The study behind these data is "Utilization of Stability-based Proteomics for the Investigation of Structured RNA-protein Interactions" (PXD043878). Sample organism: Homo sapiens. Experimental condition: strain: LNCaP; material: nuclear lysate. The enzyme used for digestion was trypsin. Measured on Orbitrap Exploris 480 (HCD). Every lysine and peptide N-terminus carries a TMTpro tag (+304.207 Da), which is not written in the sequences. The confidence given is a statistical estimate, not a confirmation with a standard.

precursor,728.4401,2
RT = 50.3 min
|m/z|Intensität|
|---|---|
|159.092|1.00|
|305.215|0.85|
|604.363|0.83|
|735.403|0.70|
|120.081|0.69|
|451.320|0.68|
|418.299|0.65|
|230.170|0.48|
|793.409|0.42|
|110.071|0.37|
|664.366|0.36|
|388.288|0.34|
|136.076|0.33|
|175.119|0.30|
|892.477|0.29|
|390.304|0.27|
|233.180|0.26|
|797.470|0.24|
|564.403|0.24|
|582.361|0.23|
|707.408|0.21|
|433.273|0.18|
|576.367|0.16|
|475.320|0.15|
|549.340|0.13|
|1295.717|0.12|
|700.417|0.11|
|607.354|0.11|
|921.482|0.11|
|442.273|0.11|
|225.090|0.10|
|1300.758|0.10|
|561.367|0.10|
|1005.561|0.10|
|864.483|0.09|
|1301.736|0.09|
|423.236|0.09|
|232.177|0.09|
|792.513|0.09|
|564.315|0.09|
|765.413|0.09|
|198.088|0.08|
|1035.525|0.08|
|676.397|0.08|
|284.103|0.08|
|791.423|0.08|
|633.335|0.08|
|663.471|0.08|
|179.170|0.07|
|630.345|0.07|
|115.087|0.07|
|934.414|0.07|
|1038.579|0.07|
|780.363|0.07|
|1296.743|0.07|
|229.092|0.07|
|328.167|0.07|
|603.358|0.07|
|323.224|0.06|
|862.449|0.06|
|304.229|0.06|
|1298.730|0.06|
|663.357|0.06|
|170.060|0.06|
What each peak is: 305.215 (intact tag) | 451.320 (y1) | 418.299 (b1) | 793.409 (b4) | 664.366 (b3) | 892.477 (b5) | 390.304 (a1) | 564.403 (y2) | 549.340 (b2) | 1005.561 (b6) | 864.483 (a5) | 792.513 (y4) | 765.413 (a4) | 663.471 (y3) | 1038.579 (y6)
Peptide: LMDEVIK
Probability: 0.99
Other candidates: none found
Modifications: only the fixed ones; Molecular formula: C53[13C]14H116N10[15N]4O18S; Calculated mass: 1454.8664 Da; Precursor mass error: -0.5 ppm; Explained intensity: 33%; Bonds covered: 6 of 6; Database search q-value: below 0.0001; Protein: Exosome complex component RRP43 (EXOSC8, Q96B26); Position in protein: 265-271; Species: Homo sapiens; Order not fixed by the main ion series: none